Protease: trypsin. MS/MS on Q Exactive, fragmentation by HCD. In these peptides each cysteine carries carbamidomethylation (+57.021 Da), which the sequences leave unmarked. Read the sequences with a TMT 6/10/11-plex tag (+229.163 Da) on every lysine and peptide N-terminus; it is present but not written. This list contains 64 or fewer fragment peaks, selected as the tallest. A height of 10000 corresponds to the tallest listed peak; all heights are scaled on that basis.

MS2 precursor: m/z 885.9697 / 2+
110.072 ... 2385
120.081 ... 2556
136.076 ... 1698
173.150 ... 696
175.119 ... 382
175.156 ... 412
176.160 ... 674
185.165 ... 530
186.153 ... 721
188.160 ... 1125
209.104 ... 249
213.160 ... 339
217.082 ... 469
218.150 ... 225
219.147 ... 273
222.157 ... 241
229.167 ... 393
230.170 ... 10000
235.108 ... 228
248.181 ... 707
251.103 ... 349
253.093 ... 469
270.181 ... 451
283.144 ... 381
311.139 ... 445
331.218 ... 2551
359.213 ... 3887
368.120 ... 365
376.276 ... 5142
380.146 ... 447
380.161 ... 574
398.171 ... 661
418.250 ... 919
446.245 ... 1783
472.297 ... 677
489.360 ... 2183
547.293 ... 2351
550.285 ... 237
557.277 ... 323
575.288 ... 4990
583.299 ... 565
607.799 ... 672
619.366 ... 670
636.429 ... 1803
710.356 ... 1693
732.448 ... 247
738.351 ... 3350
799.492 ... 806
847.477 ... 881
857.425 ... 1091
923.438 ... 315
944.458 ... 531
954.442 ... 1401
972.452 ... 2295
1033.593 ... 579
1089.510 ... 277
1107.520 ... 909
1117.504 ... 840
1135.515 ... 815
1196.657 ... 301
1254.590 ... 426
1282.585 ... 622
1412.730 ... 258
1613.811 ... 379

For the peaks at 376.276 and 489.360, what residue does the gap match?
Spacing 113.084 -> leucine or isoleucine (L/I), residue mass 113.084.

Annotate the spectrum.
y1 +K 376.28, y2 +L 489.36, y3 +F 636.43, y4 +Y 799.49, y6 +FS 1033.59, y7 +Y 1196.66, y9 +SE 1412.73, b1 +E 359.21, b2 +S 446.25, b3 +E 575.29, b4 +Y 738.35, b6 +FS 972.45, b7 +Y 1135.52, b8 +F 1282.59, b3-H2O 557.28, b6-H2O 954.44, b7-H2O 1117.50, a1 331.22, a2 418.25, a3 547.29, a4 710.36, a6 944.46, a7 1107.52, a8 1254.59, SE internal 217.08, FS internal 235.11, SY internal 251.10, YF-CO internal 283.14, YF internal 311.14, SEY internal 380.15, YFS-H2O internal 380.16, YFS internal 398.17, imm F 120.08, imm Y 136.08, cleaved tag 230.17

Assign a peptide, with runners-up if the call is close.
ESEYFSYFLK
P(correct): 0.99